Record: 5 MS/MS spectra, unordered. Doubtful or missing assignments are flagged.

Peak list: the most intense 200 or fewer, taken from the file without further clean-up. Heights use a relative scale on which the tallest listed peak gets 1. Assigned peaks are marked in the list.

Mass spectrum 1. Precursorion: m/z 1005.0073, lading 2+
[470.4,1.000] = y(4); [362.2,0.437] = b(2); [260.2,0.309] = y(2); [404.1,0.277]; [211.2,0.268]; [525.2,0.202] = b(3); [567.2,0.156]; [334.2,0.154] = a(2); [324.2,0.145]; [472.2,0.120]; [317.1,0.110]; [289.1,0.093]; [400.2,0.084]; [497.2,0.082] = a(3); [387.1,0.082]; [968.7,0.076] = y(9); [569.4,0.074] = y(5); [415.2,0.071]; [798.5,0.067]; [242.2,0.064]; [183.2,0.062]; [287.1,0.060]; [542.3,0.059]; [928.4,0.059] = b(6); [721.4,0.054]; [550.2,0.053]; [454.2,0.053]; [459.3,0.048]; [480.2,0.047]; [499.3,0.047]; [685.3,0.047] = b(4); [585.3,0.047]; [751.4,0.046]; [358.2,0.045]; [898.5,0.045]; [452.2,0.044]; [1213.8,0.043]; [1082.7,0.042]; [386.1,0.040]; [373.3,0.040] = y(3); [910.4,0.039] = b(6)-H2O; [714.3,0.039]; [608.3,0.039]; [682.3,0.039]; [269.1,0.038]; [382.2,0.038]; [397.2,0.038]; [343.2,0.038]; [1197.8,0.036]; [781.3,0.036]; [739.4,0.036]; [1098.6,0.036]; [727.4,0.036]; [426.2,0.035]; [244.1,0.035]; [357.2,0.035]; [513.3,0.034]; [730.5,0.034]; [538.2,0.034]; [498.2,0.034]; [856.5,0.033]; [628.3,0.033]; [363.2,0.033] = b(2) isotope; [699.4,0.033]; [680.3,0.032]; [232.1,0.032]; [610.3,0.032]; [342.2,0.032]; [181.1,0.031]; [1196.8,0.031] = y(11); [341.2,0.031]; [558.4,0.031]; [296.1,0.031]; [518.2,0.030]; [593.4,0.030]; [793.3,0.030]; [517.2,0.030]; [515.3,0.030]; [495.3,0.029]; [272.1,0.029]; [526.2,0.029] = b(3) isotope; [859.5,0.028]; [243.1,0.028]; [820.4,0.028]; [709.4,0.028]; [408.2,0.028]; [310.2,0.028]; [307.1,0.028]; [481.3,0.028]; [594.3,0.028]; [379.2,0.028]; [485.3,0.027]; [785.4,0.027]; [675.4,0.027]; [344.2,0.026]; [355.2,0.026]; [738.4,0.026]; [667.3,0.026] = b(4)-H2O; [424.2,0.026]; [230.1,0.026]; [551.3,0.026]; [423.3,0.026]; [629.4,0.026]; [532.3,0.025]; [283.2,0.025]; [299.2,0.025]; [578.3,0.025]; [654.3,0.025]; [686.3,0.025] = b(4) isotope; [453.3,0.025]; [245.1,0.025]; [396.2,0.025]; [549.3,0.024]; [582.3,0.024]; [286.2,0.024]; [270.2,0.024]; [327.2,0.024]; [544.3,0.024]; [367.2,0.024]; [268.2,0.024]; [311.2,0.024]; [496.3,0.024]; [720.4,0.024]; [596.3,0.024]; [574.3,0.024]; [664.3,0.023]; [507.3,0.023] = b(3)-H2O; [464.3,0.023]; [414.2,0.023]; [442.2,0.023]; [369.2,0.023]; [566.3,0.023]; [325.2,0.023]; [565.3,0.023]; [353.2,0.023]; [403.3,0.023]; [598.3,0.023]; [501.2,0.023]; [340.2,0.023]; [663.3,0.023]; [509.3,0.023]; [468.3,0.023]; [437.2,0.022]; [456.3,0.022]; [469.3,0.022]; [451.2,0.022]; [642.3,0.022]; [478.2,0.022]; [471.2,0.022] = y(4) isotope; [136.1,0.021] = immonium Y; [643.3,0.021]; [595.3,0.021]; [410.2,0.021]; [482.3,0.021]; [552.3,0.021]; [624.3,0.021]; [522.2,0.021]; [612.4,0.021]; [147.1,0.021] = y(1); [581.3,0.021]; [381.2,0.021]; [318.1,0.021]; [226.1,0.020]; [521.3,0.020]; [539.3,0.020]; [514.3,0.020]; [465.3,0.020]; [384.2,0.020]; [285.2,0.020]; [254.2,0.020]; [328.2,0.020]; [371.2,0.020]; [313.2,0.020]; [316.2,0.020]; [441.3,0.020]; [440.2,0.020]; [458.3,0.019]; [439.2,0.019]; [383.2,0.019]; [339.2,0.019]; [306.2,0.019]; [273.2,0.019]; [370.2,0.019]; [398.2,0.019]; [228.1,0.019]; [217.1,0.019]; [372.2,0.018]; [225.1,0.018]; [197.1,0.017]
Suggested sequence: [Formyl]-WFYC[Carbamidomethyl]QDLGTQLVPIIK
How sure: highly likely, 90%
Could also be: nothing close
Elemental formula: C95H141N21O25S
Species: Sparus aurata

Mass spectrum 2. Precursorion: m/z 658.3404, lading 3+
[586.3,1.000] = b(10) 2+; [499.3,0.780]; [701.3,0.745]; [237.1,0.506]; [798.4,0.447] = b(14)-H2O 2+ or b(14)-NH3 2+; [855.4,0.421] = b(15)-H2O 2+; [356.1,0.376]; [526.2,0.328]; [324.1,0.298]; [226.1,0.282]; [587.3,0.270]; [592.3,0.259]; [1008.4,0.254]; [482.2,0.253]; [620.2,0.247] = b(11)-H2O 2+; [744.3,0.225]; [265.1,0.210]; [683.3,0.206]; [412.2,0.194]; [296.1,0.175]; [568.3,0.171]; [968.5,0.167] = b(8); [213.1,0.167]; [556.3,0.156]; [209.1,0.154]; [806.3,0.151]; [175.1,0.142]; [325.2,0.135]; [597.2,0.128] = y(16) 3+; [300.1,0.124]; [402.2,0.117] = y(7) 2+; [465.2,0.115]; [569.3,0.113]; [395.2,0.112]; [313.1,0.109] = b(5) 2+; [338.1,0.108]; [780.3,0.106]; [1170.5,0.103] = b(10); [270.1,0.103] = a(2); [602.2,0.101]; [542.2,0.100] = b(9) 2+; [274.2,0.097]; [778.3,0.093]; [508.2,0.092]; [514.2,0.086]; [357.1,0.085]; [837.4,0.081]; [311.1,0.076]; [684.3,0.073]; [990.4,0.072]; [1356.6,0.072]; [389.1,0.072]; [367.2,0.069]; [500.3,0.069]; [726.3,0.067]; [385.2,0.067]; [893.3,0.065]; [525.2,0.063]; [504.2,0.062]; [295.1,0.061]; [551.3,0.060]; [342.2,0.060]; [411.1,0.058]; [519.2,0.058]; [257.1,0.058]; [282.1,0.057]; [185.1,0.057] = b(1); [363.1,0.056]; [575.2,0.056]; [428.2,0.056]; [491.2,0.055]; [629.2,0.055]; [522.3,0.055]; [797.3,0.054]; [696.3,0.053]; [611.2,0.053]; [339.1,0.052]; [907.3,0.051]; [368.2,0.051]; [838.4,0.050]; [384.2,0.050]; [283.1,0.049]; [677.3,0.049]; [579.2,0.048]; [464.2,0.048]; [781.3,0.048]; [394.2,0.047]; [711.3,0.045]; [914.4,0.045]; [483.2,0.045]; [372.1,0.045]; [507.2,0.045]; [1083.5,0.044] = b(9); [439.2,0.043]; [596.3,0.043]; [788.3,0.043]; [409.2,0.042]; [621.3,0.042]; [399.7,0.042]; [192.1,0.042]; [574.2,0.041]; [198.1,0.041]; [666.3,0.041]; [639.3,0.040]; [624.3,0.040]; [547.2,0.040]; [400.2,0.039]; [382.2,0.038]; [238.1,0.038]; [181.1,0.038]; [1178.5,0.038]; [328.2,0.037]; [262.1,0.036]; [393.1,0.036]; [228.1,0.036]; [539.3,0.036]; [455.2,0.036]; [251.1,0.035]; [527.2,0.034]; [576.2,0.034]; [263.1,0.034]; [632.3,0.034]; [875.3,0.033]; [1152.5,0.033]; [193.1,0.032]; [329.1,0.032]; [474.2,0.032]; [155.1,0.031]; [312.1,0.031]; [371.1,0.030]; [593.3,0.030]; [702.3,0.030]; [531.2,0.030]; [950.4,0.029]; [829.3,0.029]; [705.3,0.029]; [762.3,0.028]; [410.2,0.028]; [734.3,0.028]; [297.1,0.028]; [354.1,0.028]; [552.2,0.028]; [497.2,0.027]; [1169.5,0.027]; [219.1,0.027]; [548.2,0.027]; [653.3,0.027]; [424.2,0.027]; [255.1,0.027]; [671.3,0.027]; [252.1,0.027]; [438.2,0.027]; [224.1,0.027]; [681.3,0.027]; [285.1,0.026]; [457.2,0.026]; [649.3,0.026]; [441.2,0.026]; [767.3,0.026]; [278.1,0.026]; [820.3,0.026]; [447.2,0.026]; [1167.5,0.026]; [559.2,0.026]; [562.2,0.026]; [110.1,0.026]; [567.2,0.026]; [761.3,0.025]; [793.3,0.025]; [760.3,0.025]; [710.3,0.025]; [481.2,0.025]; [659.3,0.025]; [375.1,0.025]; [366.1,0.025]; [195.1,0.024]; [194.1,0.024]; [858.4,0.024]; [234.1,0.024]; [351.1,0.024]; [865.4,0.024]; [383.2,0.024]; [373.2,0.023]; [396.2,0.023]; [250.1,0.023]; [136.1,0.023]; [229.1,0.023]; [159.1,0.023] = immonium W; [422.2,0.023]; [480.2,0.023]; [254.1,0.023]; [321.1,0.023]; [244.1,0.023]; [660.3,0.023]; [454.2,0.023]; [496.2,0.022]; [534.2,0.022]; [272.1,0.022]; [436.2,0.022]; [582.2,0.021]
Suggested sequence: [Formyl]-RLIGRTWGDSSVQQDVK
How sure: about even, 45%
Could also be: VIELNFFQWITLTMFA, less likely, 25%; another sequence or form, less likely, 30%
Different peptides fit this precursor.

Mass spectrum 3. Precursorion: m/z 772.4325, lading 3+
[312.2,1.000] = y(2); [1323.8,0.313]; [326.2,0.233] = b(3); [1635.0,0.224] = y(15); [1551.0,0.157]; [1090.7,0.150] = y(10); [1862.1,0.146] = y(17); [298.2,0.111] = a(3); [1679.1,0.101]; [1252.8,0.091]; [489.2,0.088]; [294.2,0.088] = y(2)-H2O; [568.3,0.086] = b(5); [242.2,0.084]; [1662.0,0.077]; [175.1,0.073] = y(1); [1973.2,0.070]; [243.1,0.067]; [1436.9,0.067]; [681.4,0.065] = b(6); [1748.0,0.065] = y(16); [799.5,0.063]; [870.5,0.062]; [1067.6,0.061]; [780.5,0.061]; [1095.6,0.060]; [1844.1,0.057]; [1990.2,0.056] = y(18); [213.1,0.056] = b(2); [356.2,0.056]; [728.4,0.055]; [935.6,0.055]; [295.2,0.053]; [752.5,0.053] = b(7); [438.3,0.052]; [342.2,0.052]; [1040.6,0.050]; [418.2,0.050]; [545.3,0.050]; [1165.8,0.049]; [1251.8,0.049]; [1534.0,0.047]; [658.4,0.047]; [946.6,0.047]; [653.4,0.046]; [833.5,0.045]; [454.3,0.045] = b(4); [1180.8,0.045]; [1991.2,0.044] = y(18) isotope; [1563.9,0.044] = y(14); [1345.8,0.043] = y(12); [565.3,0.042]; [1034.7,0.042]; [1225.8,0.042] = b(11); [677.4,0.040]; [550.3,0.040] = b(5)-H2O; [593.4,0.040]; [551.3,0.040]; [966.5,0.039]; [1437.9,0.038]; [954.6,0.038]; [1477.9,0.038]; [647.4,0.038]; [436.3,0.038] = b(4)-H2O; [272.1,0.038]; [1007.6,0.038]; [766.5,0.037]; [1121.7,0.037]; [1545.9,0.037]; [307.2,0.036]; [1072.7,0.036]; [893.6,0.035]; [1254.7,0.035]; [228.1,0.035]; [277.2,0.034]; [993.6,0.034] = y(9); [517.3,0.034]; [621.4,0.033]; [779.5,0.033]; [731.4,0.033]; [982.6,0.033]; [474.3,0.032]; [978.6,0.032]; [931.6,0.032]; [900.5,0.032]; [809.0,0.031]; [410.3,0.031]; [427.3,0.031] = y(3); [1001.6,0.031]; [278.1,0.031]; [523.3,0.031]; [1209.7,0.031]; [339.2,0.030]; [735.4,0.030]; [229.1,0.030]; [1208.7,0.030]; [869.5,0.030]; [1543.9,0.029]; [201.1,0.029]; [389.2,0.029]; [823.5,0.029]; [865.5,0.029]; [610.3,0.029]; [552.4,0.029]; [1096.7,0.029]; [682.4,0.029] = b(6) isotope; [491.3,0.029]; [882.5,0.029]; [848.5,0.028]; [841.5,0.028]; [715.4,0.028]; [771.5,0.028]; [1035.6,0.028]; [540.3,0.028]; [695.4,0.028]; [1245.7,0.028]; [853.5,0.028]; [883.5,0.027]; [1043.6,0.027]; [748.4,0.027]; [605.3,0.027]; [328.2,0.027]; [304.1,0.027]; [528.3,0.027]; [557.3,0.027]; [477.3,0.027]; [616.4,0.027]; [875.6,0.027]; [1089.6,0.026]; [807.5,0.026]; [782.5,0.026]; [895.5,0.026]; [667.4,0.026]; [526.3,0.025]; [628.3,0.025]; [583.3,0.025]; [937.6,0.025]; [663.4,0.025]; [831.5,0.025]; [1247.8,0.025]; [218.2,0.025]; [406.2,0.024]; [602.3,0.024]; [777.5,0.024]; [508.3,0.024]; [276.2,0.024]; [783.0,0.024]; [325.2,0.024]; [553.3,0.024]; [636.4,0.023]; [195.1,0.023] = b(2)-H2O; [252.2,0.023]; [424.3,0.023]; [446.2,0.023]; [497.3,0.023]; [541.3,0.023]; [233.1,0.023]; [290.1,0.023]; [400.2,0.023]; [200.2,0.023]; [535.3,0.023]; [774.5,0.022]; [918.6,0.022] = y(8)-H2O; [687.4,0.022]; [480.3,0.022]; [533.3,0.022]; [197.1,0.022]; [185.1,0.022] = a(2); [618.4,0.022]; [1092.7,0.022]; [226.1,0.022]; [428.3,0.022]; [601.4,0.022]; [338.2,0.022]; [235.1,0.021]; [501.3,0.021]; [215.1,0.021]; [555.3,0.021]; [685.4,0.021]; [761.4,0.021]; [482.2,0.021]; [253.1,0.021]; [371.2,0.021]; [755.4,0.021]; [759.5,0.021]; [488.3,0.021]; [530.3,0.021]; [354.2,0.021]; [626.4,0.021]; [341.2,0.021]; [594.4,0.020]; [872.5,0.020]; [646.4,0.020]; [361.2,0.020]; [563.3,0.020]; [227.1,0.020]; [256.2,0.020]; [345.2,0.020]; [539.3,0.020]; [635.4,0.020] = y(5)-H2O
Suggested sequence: [Formyl]-LALQNIASMVRPGGILIIDHR
How sure: highly likely, 85%
Could also be: another sequence or form, less likely, 15%
Elemental formula: C102H175N31O28S
Species: Sparus aurata

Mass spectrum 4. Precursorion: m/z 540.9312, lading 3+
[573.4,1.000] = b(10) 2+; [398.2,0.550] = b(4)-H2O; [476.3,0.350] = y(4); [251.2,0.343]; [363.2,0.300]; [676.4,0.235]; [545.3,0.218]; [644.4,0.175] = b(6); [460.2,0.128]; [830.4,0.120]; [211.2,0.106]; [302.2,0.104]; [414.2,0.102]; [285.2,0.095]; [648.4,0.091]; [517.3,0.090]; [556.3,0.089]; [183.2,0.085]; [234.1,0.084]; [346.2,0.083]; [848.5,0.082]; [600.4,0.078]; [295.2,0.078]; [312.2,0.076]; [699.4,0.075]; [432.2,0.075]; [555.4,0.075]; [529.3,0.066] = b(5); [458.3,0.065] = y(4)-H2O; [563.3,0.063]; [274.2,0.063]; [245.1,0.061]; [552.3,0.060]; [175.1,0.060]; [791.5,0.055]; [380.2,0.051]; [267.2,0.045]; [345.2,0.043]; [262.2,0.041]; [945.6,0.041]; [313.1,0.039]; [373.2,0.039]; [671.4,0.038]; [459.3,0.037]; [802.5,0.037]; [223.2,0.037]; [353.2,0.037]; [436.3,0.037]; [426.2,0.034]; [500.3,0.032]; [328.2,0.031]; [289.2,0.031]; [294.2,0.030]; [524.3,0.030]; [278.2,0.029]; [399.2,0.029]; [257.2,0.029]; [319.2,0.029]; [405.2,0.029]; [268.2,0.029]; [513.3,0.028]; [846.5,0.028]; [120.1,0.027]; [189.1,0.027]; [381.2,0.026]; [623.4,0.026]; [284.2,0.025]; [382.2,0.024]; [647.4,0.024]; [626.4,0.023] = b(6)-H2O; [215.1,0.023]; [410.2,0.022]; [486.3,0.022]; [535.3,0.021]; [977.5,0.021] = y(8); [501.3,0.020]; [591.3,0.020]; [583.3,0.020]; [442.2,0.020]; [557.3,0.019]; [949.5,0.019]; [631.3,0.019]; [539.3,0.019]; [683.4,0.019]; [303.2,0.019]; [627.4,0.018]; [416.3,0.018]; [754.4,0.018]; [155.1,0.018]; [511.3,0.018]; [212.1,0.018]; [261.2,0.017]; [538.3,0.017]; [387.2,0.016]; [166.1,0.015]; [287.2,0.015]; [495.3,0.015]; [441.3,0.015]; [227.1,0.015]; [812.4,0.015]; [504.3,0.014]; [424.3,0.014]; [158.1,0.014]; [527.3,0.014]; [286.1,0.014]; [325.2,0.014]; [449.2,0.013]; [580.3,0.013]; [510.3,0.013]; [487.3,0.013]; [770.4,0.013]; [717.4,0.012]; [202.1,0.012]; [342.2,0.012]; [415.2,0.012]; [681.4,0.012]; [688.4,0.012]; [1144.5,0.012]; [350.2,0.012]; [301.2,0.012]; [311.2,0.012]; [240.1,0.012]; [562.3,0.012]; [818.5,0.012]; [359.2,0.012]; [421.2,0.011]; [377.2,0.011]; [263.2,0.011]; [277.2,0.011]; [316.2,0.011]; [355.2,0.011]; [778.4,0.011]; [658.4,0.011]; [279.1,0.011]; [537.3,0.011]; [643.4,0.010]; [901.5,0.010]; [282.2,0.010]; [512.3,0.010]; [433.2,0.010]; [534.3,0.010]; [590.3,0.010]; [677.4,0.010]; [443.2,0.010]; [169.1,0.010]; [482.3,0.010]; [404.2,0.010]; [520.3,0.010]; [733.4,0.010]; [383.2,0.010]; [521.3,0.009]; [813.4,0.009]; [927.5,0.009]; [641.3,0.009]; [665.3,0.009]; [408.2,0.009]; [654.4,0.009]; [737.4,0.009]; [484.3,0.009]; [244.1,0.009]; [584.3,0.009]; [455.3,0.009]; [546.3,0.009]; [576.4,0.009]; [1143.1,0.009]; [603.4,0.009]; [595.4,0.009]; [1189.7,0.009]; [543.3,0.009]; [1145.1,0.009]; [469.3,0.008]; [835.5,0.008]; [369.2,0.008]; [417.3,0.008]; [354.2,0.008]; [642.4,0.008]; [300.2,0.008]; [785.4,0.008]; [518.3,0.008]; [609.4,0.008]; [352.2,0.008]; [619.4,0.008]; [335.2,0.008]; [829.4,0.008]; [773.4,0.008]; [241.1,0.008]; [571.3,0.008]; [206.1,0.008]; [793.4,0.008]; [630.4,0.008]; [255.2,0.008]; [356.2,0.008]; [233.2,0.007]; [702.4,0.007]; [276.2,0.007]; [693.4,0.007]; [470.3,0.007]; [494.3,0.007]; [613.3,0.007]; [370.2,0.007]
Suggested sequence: [Formyl]-SAKTIDLC[Carbamidomethyl]NNPMTK
How sure: more likely than not, 75%
Could also be: NALVSEESDLMVASR, less likely, 10%; another sequence or form, less likely, 15%
Different peptides fit this precursor.

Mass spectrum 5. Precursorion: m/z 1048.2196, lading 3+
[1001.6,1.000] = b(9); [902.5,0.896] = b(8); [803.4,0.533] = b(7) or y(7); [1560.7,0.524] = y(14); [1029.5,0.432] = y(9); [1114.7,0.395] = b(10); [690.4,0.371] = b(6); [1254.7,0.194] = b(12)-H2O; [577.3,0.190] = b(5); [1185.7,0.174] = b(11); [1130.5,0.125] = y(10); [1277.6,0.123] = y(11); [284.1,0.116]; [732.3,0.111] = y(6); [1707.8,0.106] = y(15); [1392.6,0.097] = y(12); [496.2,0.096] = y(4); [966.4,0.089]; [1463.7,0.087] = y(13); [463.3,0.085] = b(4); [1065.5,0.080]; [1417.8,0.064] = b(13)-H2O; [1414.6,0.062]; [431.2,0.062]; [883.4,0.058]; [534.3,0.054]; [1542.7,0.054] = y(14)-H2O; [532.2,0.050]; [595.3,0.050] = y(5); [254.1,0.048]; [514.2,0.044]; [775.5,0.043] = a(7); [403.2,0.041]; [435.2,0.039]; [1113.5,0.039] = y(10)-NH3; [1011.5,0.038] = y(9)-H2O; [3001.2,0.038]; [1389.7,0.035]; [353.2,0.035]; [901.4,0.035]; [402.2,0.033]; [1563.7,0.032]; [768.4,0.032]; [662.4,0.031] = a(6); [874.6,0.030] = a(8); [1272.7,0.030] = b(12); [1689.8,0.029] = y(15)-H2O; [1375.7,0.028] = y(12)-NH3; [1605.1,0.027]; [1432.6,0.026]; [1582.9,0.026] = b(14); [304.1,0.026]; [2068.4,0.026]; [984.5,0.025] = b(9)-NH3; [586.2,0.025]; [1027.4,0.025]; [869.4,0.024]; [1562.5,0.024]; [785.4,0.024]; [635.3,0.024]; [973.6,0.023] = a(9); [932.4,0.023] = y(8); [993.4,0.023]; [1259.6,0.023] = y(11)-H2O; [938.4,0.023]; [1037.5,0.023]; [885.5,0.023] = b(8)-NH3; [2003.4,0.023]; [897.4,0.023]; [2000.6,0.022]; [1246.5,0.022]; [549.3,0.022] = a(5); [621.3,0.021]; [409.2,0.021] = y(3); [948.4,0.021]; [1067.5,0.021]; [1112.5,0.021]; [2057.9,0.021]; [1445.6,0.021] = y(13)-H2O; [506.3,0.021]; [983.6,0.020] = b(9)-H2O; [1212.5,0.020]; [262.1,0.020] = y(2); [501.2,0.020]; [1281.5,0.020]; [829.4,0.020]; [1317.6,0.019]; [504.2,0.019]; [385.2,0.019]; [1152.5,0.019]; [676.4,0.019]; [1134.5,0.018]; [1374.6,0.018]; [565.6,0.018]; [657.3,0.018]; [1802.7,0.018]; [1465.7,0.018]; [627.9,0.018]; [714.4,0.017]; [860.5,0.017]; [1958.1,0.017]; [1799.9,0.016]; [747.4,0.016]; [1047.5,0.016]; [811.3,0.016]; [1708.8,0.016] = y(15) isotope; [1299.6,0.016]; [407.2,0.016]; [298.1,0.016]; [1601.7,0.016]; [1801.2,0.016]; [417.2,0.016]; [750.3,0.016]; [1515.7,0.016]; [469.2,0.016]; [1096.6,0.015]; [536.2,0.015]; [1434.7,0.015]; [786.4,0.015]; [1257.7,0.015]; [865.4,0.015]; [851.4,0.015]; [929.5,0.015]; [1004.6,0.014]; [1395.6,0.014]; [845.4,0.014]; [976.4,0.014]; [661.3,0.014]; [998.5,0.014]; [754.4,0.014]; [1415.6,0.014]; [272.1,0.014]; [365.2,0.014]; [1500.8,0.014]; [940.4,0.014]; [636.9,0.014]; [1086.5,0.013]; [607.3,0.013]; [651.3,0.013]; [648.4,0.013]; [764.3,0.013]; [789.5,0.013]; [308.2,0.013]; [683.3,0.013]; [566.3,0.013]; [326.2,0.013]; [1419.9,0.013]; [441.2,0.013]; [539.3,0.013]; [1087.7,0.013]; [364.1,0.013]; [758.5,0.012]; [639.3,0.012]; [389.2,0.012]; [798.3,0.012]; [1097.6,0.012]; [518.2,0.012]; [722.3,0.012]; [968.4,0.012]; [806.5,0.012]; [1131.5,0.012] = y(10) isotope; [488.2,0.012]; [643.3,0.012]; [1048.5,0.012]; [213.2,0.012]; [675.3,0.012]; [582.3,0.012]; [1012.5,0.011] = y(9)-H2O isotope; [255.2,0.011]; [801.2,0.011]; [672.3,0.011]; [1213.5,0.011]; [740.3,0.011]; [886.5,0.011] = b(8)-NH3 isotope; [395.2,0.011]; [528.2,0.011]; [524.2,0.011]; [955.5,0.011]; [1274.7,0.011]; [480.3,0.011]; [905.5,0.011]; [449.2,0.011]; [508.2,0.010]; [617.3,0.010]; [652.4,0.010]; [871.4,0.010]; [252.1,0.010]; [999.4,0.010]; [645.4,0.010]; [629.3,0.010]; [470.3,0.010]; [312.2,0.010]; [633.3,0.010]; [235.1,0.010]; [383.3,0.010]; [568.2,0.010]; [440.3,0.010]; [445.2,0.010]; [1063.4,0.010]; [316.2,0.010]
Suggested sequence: [Formyl]-ILAHNLIVVIASYFPADFTPEAHVSFDK
How sure: more likely than not, 75%
Could also be: another sequence or form, less likely, 25%

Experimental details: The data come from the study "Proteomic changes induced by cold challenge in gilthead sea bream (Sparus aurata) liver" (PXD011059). In terms of species, the sample is from Sparus aurata. The proteins were cleaved with trypsin. Run on Q-Tof Ultima. Expect fragment mass errors of up to 0.5 m/z.